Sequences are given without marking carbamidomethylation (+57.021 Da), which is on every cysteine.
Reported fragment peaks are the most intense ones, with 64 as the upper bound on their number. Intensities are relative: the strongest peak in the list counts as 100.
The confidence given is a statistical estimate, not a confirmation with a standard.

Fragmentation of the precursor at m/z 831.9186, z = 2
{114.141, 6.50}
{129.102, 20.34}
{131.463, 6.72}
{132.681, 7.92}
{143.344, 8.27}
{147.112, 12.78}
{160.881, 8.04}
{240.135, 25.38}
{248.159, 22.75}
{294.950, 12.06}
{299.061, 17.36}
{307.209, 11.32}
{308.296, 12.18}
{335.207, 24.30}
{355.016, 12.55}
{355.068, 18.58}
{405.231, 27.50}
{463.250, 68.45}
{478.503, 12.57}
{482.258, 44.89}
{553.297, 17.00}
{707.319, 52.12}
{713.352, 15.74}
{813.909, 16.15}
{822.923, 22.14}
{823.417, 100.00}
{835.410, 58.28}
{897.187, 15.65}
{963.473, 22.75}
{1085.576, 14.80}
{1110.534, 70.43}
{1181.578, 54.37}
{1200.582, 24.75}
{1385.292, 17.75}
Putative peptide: (-17.03)-QKLEAFQKEDSQTK, probability 99%
Modified residues: cyclisation to pyroglutamate on the N-terminus
Molecular formula: C72H115N19O26
Mass error: -2.1 ppm
Cleavages seen: 9 of 13
Protein match: Sorting nexin-31 (SNX31, Q8N9S9)
Stretches of unproven order: Q1-K2, L3-E4, E9-D10, S11-Q12
Fragment ions: 147.112 -> y1 | 248.159 -> y2 | 463.250 -> y4 | 707.319 -> y6 | 835.410 -> y7 | 963.473 -> y8 | 1110.534 -> y9 | 1181.578 -> y10 | 240.135 -> b2 | 482.258 -> b4 | 553.297 -> b5 | 1200.582 -> b10 | 129.102 -> y1-H2O | 335.207 -> b3-H2O

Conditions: The biological material was derived from Homo sapiens. The proteins had been digested by trypsin. Fragmentation method: HCD.